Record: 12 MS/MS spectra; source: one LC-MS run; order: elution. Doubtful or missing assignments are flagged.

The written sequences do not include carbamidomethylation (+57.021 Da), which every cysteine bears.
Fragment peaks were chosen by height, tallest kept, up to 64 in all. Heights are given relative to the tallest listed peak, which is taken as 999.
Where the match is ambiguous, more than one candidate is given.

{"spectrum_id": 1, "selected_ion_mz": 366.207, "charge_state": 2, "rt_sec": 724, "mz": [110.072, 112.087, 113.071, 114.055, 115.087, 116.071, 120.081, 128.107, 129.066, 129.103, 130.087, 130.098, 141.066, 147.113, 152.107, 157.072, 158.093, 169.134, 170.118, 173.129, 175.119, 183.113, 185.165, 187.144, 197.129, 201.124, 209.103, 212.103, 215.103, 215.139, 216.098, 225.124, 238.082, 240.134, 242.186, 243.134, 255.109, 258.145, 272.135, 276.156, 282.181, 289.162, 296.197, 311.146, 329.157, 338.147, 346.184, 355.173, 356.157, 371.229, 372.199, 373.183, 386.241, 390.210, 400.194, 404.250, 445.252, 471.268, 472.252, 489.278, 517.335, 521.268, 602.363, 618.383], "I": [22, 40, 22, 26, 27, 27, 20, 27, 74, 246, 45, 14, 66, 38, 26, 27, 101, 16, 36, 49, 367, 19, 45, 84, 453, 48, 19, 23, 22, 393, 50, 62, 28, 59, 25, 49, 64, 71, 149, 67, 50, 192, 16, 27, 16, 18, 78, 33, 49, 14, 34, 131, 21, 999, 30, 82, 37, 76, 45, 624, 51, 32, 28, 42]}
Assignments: 390.210 y(4) | 489.278 y(5) | 602.363 y(6) | 243.134 b(2) | 372.199 y(4)-H2O | 373.183 y(4)-NH3 | 471.268 y(5)-H2O | 472.252 y(5)-NH3 | 225.124 b(2)-H2O | 215.139 a(2) | 112.087 imm. R-NH3
Possible identities:
* ELVGRAS [0.55]

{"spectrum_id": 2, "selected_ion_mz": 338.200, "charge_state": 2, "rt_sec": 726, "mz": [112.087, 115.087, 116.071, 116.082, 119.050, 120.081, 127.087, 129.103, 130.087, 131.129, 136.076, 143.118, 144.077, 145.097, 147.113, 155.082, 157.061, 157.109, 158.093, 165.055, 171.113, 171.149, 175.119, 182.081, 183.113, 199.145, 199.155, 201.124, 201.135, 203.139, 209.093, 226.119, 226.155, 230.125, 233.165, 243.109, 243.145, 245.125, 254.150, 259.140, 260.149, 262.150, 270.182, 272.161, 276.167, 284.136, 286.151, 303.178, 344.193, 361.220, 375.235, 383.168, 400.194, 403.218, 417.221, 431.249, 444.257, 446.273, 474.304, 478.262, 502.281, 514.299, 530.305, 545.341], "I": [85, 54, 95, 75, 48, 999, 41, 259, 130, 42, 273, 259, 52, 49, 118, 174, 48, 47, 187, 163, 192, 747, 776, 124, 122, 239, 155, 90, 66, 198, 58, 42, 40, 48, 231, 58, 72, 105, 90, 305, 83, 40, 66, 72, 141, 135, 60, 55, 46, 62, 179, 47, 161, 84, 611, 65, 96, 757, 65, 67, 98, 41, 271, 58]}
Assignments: no assignments
Possible identities: no reliable match

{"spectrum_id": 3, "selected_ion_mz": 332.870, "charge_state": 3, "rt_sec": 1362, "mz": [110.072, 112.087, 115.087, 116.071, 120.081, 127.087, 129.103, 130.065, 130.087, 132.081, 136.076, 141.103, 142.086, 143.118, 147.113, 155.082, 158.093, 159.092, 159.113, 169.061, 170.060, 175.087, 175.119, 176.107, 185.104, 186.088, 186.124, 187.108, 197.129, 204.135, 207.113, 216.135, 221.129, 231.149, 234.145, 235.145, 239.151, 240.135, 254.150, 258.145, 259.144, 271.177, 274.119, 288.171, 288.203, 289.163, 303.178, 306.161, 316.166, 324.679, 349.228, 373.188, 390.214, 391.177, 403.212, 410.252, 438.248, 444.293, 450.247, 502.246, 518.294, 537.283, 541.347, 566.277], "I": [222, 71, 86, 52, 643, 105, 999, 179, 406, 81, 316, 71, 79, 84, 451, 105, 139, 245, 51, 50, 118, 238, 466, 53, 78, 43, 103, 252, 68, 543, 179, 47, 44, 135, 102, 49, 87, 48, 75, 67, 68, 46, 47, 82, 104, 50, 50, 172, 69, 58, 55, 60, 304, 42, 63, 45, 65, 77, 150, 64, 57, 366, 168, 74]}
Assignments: 175.119 y(1) | 288.203 y(2) | 444.293 y(4) | 541.347 y(5) | 271.177 y(5)(2+) | 349.228 y(6)(2+) | 158.093 y(1)-NH3 | 438.248 b(4)-H2O | 112.087 imm. R-NH3
Possible identities:
* EAVRPGVLR [0.85]
Calculated monoisotopic mass: 995.5876 Da | Explained intensity: 12%

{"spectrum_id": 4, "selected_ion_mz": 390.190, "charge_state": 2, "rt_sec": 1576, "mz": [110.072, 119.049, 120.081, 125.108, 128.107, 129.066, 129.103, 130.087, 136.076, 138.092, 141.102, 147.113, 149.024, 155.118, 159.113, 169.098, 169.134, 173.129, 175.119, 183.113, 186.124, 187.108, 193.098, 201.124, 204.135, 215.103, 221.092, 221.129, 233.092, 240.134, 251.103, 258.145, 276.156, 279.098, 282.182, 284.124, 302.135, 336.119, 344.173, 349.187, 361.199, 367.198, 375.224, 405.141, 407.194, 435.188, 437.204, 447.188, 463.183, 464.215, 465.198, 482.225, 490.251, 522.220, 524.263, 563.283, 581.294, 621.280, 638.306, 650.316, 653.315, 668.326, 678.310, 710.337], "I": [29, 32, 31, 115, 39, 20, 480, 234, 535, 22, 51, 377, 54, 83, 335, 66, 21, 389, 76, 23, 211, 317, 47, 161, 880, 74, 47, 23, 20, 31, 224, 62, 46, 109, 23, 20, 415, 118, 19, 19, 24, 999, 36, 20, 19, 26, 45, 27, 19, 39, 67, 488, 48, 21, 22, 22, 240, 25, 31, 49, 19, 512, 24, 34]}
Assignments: no assignments
Possible identities: not identified

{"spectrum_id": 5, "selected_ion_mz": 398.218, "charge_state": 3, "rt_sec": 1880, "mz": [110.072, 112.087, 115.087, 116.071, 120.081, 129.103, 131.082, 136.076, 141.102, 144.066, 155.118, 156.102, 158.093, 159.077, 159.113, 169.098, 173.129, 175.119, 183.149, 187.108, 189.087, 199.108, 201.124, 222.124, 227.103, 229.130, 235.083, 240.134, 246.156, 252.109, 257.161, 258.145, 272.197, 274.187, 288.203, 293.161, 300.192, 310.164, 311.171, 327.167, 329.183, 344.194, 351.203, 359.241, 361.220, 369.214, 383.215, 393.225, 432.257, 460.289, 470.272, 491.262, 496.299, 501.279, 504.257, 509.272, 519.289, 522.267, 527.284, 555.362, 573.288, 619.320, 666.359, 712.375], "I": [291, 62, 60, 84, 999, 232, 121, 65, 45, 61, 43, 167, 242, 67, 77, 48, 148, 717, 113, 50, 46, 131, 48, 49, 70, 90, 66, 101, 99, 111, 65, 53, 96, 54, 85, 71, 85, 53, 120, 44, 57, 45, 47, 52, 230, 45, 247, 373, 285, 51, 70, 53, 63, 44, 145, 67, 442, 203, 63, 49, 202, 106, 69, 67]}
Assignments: 175.119 y(1) | 274.187 y(2) | 361.220 y(3) | 432.257 y(4) | 519.289 y(5) | 666.359 y(6) | 258.145 b(2) | 329.183 b(3) | 527.284 b(5) | 158.093 y(1)-NH3 | 257.161 y(2)-NH3 | 344.194 y(3)-NH3 | 501.279 y(5)-H2O | 240.134 b(2)-H2O | 311.171 b(3)-H2O | 509.272 b(5)-H2O | 131.082 int(SA-CO) | 141.102 int(AP-CO) | 159.077 int(SA) | 159.113 int(SV-CO) | 169.098 int(AP) | 187.108 int(SV) | 199.108 int(PT) | 112.087 imm. R-NH3 | 120.081 imm. F
Possible identities:
* EKAPTFSASVR [0.99]
Calculated monoisotopic mass: 1191.6248 Da | Explained intensity: 51%

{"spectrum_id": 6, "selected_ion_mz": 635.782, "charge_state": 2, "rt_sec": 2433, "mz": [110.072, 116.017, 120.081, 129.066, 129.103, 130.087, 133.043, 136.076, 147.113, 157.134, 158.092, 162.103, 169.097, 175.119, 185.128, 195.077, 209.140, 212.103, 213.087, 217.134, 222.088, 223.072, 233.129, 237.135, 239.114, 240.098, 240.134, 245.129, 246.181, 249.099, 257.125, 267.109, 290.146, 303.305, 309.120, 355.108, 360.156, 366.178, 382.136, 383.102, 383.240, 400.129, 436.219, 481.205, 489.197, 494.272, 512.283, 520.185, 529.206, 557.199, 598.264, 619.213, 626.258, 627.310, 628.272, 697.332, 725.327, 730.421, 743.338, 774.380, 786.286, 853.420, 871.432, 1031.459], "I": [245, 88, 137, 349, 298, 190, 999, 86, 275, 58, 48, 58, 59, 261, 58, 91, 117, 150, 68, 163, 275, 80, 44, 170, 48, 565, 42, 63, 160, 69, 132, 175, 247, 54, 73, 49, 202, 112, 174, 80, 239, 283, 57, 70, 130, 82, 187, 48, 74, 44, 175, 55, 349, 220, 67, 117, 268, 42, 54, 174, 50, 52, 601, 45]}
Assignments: no assignments
Possible identities: none found

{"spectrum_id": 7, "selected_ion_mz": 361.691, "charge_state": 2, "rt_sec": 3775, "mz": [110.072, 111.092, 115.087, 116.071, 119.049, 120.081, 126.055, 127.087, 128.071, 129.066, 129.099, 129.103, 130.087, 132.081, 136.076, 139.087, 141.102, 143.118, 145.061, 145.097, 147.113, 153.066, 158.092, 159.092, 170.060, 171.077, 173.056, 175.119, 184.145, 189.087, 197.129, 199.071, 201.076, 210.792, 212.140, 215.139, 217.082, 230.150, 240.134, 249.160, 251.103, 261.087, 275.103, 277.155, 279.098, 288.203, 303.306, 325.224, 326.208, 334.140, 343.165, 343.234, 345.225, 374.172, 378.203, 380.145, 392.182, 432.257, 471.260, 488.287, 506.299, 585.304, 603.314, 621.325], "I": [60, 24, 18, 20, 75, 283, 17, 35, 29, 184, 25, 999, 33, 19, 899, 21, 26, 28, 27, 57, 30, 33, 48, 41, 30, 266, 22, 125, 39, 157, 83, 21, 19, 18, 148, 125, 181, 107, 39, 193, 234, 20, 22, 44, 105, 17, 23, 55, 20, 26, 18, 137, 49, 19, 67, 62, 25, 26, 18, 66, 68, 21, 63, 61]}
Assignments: no assignments
Possible identities: no reliable match

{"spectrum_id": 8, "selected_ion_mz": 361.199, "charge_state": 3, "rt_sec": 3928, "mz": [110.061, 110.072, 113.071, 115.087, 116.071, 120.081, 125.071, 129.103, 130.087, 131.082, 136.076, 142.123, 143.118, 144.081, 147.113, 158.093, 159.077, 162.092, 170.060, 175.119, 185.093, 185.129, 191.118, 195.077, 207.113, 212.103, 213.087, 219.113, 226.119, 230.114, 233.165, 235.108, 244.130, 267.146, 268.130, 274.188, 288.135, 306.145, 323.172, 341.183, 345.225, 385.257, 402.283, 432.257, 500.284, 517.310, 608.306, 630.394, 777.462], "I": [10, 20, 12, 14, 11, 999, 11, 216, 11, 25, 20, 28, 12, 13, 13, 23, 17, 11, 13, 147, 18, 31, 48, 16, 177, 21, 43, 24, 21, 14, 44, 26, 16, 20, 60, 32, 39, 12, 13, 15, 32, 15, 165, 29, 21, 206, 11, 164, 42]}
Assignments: no assignments
Possible identities: unknown

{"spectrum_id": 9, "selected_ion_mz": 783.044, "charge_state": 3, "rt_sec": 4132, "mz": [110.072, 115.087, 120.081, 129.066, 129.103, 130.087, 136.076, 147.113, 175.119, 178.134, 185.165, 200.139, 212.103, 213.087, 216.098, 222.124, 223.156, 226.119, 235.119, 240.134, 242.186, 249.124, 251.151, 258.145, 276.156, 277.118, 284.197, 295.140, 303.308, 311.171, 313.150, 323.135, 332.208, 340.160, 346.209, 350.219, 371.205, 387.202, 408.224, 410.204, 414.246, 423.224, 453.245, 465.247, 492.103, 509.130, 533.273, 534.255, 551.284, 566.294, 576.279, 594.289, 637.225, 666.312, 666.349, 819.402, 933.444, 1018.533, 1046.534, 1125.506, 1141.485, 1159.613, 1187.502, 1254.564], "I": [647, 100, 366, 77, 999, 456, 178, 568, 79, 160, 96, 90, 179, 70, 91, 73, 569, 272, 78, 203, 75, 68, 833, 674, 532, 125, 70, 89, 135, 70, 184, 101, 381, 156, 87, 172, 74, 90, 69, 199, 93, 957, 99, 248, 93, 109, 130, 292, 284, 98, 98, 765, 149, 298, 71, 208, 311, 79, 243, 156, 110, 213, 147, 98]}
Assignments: no assignments
Possible identities: unknown

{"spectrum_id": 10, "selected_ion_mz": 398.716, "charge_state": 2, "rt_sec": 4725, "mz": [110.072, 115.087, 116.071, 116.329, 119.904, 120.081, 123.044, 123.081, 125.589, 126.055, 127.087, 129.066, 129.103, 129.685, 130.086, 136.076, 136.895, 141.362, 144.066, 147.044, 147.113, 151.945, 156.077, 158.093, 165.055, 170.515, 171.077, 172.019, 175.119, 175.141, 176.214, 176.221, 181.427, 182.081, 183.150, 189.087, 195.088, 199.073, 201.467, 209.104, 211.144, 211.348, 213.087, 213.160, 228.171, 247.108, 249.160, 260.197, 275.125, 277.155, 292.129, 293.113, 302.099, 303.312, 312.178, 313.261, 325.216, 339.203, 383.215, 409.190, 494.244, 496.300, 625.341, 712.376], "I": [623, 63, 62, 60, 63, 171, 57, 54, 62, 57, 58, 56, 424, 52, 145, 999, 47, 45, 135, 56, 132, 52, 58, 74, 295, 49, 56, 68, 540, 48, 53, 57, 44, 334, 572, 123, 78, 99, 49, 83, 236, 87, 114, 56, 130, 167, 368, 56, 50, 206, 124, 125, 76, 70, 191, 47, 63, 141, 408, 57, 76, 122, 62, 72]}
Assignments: no assignments
Possible identities: unassigned

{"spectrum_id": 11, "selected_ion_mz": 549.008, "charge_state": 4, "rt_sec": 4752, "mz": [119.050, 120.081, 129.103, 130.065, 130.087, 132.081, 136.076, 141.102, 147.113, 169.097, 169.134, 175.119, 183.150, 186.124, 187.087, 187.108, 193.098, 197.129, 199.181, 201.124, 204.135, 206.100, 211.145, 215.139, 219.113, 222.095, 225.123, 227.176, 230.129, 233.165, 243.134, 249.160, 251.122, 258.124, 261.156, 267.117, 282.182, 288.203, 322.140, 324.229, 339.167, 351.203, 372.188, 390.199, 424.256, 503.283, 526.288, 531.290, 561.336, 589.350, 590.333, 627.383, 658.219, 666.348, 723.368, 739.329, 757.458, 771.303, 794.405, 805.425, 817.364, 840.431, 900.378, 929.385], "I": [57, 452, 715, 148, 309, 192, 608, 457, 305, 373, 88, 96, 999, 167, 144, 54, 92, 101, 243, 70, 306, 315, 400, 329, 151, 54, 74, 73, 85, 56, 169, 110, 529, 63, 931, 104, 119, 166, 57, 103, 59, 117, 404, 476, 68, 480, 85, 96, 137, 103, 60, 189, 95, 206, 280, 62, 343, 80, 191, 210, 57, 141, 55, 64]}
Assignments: no assignments
Possible identities: no peptide assigned

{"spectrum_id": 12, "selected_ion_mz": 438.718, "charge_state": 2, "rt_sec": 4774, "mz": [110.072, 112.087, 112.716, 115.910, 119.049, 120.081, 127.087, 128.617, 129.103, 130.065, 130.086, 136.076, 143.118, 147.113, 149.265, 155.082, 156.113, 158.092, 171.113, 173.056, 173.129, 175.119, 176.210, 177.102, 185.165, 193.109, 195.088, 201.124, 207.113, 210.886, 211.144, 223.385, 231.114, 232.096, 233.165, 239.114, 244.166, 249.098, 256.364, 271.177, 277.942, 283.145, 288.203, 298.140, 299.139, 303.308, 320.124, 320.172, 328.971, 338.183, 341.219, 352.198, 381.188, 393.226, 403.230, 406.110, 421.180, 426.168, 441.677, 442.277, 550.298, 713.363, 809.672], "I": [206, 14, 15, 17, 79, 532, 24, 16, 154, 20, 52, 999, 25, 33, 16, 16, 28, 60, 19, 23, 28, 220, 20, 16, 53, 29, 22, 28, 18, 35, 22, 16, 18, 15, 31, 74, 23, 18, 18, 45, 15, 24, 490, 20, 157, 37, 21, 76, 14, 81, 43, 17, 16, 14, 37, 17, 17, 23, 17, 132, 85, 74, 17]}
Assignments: no assignments
Possible identities: none found

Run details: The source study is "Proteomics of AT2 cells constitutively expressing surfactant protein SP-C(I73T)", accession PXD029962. This sample is of Mus musculus origin. Sample conditions: strain: C57BL/6J; material: isolated lung alveolar type 2 cells; genotype: Sftpc I73T knock-in (I73T/CreERT). Proteolysis was carried out with trypsin. Spectra were recorded on Q Exactive HF using HCD fragmentation.